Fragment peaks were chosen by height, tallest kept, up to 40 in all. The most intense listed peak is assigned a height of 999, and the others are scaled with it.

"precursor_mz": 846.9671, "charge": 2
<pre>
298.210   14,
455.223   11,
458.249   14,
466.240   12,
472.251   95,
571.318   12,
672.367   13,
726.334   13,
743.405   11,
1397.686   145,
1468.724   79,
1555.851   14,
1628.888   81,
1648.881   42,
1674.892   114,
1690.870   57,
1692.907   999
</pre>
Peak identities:
455.223	b8++
458.249	y3+
466.240	b4+
1555.851	y13+
1692.907	parent+
Interpretation: HTLNQIDSVKVWPR
Match confidence: good
Modifications: none | Formula: C76H121N23O21 | Precursor error: +5.3 ppm | Backbone bonds with an ion: 4 of 13 | Protein match: Alpha-2-HS-glycoprotein (AHSG, P12763) | Order taken from the database: T2-N4, Q5-S8, V9-V11, W12-R14

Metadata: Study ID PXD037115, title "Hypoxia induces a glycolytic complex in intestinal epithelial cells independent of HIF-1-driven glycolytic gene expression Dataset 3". The sample is from Homo sapiens. The study asks how hypoxia promotes glycolysis beyond HIF-1-driven transcription of glycolytic enzymes. Rate-limiting glycolytic enzymes were immunoprecipitated from Caco-2 intestinal epithelial cells kept in normoxia or hypoxia (1% O2), and their interactomes were analysed by mass spectrometry. Recorded for this sample: strain: Caco-2; material: cells. Enzymatic digestion was performed using trypsin. The data come from Q Exactive. Fragments with a clear isotope pattern were recalculated as singly charged ions.